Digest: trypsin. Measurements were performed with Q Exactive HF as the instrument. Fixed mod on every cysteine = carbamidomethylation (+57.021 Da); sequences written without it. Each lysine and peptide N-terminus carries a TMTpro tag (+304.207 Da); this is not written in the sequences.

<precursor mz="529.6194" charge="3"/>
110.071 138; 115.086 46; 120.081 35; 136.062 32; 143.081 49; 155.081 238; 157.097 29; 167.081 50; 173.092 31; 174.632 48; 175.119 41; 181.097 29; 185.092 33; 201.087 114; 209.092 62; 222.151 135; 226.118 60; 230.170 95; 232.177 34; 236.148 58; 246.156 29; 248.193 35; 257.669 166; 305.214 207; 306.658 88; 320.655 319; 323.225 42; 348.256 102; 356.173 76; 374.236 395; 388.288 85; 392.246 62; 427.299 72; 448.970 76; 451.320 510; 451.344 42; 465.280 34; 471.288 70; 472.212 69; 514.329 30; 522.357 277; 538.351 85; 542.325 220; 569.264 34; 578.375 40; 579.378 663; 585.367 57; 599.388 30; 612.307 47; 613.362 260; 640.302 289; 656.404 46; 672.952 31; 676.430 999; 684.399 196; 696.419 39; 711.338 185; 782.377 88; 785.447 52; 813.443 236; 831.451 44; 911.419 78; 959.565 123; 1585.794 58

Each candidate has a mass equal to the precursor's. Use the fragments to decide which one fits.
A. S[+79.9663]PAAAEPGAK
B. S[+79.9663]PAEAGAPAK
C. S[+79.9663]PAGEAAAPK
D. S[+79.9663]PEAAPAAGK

A: S[+79.9663]PAAAEPGAK. Matching the b and y ions to the spectrum gives 10 for A, 6 for B, 4 for C and 5 for D.

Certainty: 99%
Fragment matches: 451.320 = y1, 522.357 = y2, 579.378 = y3, 676.430 = y4, 472.212 = b1, 569.264 = b2, 640.302 = b3, 711.338 = b4, 782.377 = b5, 911.419 = b6, 471.288 = b2-H3PO4, 542.325 = b3-H3PO4, 613.362 = b4-H3PO4, 684.399 = b5-H3PO4, 813.443 = b6-H3PO4, 612.307 = a3, 115.086 = internal AA-CO, 143.081 = internal AA, 155.081 = internal PG, 173.092 = internal AE-CO, 201.087 = internal AE, 226.118 = internal PGA, 305.214 = whole tag